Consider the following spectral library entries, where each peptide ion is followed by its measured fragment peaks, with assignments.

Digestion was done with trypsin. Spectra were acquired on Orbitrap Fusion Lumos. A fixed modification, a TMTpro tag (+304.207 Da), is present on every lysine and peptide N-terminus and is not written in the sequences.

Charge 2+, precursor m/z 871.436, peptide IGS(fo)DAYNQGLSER
175.118 = 165 <y1>,
217.081 = 31 <int SE>,
226.810 = 33,
226.826 = 180,
230.170 = 108,
233.181 = 33,
243.108 = 27 <int NQ>,
269.123 = 27,
304.160 = 28 <y2>,
305.214 = 124 <tag ion>,
374.166 = 68 <y3-NH3>,
390.303 = 206 <a1>,
391.193 = 62 <y3>,
418.298 = 302 <b1>,
475.320 = 52 <b2>,
504.278 = 22 <y4>,
544.273 = 25 <y5-NH3>,
561.298 = 87 <y5>,
611.289 = 23,
619.802 = 44,
659.368 = 26,
672.328 = 28 <y6-NH3>,
689.355 = 81 <y6>,
705.374 = 280 <b4>,
769.345 = 25,
776.410 = 179 <b5>,
786.371 = 66 <y7-NH3>,
803.397 = 76 <y7>,
848.433 = 266,
850.421 = 29,
862.426 = 79 <prec-H2O++>,
862.924 = 129 <prec-NH3++>,
911.477 = 37 <a6>,
939.474 = 145 <b6>,
966.461 = 68 <y8>,
1019.492 = 22 <y9-H2O>,
1020.468 = 34 <y9-NH3>,
1037.498 = 964 <y9>,
1047.477 = 21,
1053.516 = 95 <b7>,
1134.510 = 22 <y10-H2O>,
1135.504 = 30 <y10-NH3>,
1152.524 = 64 <y10>,
1181.578 = 70 <b8>,
1221.557 = 30,
1238.599 = 68 <b9>,
1267.542 = 48 <y11>,
1278.568 = 111,
1324.573 = 444 <y12>,
1351.682 = 42 <b10>,
1437.656 = 81,
1438.682 = 30,
1466.698 = 29,
1494.679 = 23,
1534.724 = 175,
1540.737 = 176,
1563.707 = 152,
1569.725 = 158,
1580.728 = 999,
1584.736 = 588,
1586.746 = 856,
1608.715 = 61,
1612.727 = 27,
1615.735 = 61
Certainty: 0.90

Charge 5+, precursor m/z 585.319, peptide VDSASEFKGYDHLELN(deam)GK
120.081 = 107 <immonium F>,
136.677 = 51,
147.046 = 53,
150.026 = 49,
224.568 = 49,
226.815 = 999,
226.831 = 371,
228.956 = 49,
276.970 = 50,
305.215 = 89 <tag ion>,
316.192 = 62,
369.291 = 53,
382.710 = 57,
388.286 = 153,
404.282 = 168 <b1>,
439.245 = 65,
445.239 = 51,
451.319 = 134 <y1>,
453.244 = 109,
477.092 = 76,
487.906 = 60,
489.336 = 66,
508.340 = 194 <y2>,
519.308 = 241 <b2>,
566.183 = 53,
574.310 = 88,
581.627 = 49,
588.334 = 133 <b3-H2O>,
591.296 = 55,
606.344 = 234 <b3>,
623.370 = 243 <y3>,
636.397 = 61,
647.839 = 101,
649.385 = 61 <a4>,
666.404 = 62,
677.376 = 240 <b4>,
691.354 = 51,
719.386 = 101,
731.351 = 53,
736.450 = 118 <y4>,
745.449 = 75,
746.399 = 101 <b5-H2O>,
749.732 = 66,
755.874 = 61,
893.456 = 89 <b6>,
978.569 = 68 <y6>,
1156.012 = 69,
2088.412 = 58,
2396.039 = 54,
2981.912 = 236
Certainty: 0.99

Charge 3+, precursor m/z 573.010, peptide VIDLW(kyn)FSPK
120.081 = 164 <immonium F>,
146.060 = 108,
174.055 = 65,
191.081 = 134,
201.123 = 20 <int ID-CO>,
207.113 = 18 <int FS-CO>,
226.822 = 101,
229.118 = 28 <int ID>,
230.170 = 41,
235.108 = 19 <int FS>,
274.188 = 21,
274.690 = 327 <y2++>,
275.118 = 84,
303.113 = 47,
304.166 = 26 <int LW(kyn)>,
305.214 = 76 <tag ion>,
316.701 = 15,
318.206 = 31 <y3++>,
321.123 = 12,
376.288 = 61 <a1>,
388.288 = 36,
390.144 = 21,
403.280 = 19,
404.283 = 277 <b1>,
418.300 = 11,
450.317 = 25,
451.320 = 383 <y1>,
489.373 = 11 <a2>,
517.367 = 153 <b2>,
547.371 = 38,
548.372 = 699 <y2>,
582.361 = 17,
617.394 = 19 <y3-H2O>,
631.391 = 43,
632.394 = 999 <b3>,
635.404 = 226 <y3>,
645.391 = 12,
682.407 = 20,
695.444 = 11,
717.483 = 22 <a4>,
744.488 = 23,
745.477 = 260 <b4>,
761.500 = 17,
762.504 = 293,
764.461 = 18 <y4-H2O>,
782.473 = 82 <y4>,
795.492 = 26,
935.552 = 170 <b5>
Certainty: 0.90